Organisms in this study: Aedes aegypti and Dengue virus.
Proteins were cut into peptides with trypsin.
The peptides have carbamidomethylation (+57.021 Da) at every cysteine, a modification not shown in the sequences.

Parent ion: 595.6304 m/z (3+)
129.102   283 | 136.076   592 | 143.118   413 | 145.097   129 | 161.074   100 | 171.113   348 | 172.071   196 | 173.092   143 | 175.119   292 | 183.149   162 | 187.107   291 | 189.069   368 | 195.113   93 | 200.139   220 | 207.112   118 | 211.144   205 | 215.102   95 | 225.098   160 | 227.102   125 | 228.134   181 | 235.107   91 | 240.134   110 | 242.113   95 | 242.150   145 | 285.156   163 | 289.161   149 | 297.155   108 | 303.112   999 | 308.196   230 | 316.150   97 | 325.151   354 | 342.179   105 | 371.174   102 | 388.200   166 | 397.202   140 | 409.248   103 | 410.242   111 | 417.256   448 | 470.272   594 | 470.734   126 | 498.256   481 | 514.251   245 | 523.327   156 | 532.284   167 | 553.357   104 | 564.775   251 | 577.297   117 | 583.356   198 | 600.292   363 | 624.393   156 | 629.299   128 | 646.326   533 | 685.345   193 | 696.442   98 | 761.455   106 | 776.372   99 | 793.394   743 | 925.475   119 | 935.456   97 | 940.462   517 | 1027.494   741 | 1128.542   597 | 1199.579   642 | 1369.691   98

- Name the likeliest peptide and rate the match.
  MGNLGIATSFFNDKNR
Posterior probability: 99%
Other possibilities: none

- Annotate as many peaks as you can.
  175.119 [y1 +R], 289.161 [y2 +N], 417.256 [y3 +K], 532.284 [y4 +D], 646.326 [y5 +N], 793.394 [y6 +F], 397.202 [y6++], 940.462 [y7 +F], 470.734 [y7++], 1027.494 [y8 +S], 514.251 [y8++], 1128.542 [y9 +T], 564.775 [y9++], 1199.579 [y10 +A], 600.292 [y10++], 1369.691 [y12 +GI], 685.345 [y12++], 189.069 [b2 +MG], 303.112 [b3 +N], 629.299 [y5-NH3], 776.372 [y6-NH3], 161.074 [a2], 143.118 [int. LG-CO], 145.097 [int. AT-CO], 171.113 [int. LG], 172.071 [int. GN], 173.092 [int. AT], 200.139 [int. NL-CO], 207.112 [int. SF-CO], 228.134 [int. NL], 235.107 [int. SF], 242.150 [int. GIA], 285.156 [int. GNL], 342.179 [int. GNLG]

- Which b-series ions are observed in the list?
  b2 and b3.